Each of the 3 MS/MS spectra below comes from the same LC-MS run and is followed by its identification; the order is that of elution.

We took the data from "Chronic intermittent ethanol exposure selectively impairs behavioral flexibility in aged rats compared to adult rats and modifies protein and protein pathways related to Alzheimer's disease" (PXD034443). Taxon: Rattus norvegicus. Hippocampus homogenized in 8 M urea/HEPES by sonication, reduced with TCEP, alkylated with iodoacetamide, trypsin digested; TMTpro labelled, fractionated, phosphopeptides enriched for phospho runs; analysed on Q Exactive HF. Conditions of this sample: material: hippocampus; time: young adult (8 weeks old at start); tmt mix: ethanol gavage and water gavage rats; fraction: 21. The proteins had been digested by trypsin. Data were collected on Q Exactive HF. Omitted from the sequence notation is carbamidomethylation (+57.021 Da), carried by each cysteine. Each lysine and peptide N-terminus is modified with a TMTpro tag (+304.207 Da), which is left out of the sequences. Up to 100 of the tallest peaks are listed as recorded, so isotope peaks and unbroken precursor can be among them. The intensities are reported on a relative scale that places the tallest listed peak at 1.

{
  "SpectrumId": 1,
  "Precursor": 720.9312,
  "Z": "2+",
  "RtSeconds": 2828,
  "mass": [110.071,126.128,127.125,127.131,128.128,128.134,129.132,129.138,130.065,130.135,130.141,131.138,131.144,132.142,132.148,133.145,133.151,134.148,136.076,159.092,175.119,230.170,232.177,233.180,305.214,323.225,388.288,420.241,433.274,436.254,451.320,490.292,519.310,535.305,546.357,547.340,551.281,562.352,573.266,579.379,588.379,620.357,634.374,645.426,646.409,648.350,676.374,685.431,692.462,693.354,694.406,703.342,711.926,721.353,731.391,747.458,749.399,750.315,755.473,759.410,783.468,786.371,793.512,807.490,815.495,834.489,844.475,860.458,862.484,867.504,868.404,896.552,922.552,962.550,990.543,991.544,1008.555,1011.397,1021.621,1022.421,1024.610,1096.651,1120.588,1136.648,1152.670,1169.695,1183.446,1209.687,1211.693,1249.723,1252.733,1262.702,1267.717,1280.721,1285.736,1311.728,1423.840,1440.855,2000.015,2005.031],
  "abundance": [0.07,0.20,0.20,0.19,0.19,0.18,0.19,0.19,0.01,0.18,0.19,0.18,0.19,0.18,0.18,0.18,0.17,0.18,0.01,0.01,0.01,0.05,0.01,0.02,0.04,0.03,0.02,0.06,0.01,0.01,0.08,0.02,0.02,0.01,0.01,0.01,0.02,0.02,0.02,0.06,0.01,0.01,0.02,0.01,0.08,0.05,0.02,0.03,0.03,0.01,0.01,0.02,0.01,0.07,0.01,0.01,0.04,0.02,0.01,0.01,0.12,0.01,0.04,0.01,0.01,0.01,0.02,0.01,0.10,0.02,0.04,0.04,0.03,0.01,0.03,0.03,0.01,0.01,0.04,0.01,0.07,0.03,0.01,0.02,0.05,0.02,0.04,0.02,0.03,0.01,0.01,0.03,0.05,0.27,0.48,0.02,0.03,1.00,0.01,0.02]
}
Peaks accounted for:
451.320	y1 +K
579.379	y2 +Q
692.462	y3 +L
793.512	y4 +T
922.552	y5 +E
1021.621	y6 +V
420.241	b1 +D
519.310	b2 +V
648.350	b3 +E
749.399	b4 +T
862.484	b5 +L
990.543	b6 +Q
562.352	y2-NH3
731.391	b4-H2O
844.475	b5-H2O
620.357	a3
834.489	a5
962.550	a6
711.926	precursor-H2O^2
1440.855	precursor
305.214	intact tag
126.128	reporter ion
127.125	reporter ion
127.131	reporter ion
128.128	reporter ion
128.134	reporter ion
129.132	reporter ion
129.138	reporter ion
130.135	reporter ion
130.141	reporter ion
131.138	reporter ion
131.144	reporter ion
132.142	reporter ion
132.148	reporter ion
133.145	reporter ion
133.151	reporter ion
134.148	reporter ion
991.544	b6 13C
Best match: DVETLQK
Posterior probability: 0.99
Other contenders: none in contention
Modifications: only the fixed ones; Molecular formula: C51[13C]14H111N11[15N]4O20; Calculated mass: 1439.8481 Da; Share of listed intensity explained: 68%; Measured neutral mass: 1439.848 Da

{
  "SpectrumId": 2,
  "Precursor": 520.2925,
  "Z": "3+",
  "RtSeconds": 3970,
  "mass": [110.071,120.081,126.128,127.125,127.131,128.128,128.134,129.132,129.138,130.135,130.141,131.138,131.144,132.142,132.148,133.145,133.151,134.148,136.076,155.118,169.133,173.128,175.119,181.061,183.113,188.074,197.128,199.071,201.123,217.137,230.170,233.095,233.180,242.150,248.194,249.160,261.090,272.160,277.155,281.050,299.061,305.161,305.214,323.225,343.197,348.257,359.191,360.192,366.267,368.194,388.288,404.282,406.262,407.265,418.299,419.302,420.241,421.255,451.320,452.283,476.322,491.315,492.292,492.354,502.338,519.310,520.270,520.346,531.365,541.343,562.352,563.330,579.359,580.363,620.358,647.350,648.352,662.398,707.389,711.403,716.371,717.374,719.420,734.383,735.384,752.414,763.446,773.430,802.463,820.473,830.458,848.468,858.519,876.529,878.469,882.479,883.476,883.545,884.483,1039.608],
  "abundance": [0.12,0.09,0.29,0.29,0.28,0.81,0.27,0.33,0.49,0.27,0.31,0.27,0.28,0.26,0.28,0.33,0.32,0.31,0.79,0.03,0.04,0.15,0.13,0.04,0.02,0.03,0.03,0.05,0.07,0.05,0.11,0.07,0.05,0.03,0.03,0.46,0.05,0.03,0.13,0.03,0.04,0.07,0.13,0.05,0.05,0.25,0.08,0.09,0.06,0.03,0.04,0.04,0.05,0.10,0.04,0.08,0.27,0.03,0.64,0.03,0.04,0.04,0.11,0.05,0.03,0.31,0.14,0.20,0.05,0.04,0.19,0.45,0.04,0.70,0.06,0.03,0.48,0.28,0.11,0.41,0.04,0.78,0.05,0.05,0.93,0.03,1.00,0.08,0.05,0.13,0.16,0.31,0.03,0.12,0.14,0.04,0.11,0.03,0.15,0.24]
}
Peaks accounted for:
451.320	y1 +K
580.363	y2 +E
711.403	y3 +M
420.241	b1 +D
648.352	b3 +VE
735.384	b4 +S
848.468	b5 +L
562.352	y2-H2O
717.374	b4-H2O
830.458	b5-H2O
491.315	a2
620.358	a3
707.389	a4
820.473	a5
173.128	internal SL-CO
183.113	internal SL-H2O
201.123	internal SL
233.095	internal ME-CO
261.090	internal ME
305.214	intact tag
126.128	reporter ion
127.125	reporter ion
127.131	reporter ion
128.128	reporter ion
128.134	reporter ion
129.132	reporter ion
129.138	reporter ion
130.135	reporter ion
130.141	reporter ion
131.138	reporter ion
131.144	reporter ion
132.142	reporter ion
132.148	reporter ion
133.145	reporter ion
133.151	reporter ion
134.148	reporter ion
Best match: DVESLMEK
Posterior probability: 0.99
Other contenders: none in contention
Modifications: only the fixed ones; Molecular formula: C55[13C]14H117N11[15N]4O22S; Calculated mass: 1557.8569 Da; Share of listed intensity explained: 60%; Measured neutral mass: 1557.856 Da

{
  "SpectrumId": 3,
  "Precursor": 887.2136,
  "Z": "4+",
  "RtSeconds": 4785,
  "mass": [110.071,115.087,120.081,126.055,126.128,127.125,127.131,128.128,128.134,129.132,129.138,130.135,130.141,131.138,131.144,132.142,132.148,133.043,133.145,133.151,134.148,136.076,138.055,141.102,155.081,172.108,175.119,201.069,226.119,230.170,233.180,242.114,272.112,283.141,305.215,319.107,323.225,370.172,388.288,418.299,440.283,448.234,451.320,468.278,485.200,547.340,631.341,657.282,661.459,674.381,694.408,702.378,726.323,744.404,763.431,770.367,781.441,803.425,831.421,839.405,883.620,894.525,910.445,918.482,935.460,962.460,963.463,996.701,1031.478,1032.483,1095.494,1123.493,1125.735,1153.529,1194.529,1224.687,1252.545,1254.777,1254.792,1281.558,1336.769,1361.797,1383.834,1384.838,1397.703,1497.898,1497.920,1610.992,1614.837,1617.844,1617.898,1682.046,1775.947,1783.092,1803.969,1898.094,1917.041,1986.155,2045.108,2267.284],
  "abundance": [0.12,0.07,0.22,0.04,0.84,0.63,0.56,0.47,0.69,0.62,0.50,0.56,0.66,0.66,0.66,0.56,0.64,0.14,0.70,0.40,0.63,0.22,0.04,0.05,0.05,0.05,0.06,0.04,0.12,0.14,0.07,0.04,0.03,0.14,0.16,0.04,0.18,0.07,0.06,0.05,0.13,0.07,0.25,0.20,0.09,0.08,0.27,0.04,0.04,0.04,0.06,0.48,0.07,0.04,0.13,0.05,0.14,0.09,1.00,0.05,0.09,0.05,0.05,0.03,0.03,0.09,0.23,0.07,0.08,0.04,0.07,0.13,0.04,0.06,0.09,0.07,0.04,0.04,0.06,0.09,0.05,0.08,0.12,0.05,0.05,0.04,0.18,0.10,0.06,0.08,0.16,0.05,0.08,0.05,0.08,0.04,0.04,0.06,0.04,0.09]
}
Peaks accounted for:
451.320	y1 +K
883.620	y2 +K
996.701	y3 +L
1254.792	y5 +EE
1383.834	y6 +E
468.278	b1 +Y
631.341	b2 +Y
702.378	b3 +A
831.421	b4 +E
962.460	b5 +M
440.283	a1
674.381	a3
803.425	a4
242.114	internal SPG
283.141	internal PGQ
319.107	internal CAS
370.172	internal SPGQ
485.200	internal PGQSD
133.043	immonium C(cam)
136.076	immonium Y
305.215	intact tag
126.128	reporter ion
127.125	reporter ion
127.131	reporter ion
128.128	reporter ion
128.134	reporter ion
129.132	reporter ion
129.138	reporter ion
130.135	reporter ion
130.141	reporter ion
131.138	reporter ion
131.144	reporter ion
132.142	reporter ion
132.148	reporter ion
133.145	reporter ion
133.151	reporter ion
134.148	reporter ion
1384.838	y6 13C
Best match: YYAEMCASPGQSDTALLEEELKK
Posterior probability: 0.99
Other contenders: none in contention
Modifications: only the fixed ones; Molecular formula: C137[13C]21H252N30[15N]6O50S2; Calculated mass: 3544.8251 Da; Share of listed intensity explained: 75%; Measured neutral mass: 3544.825 Da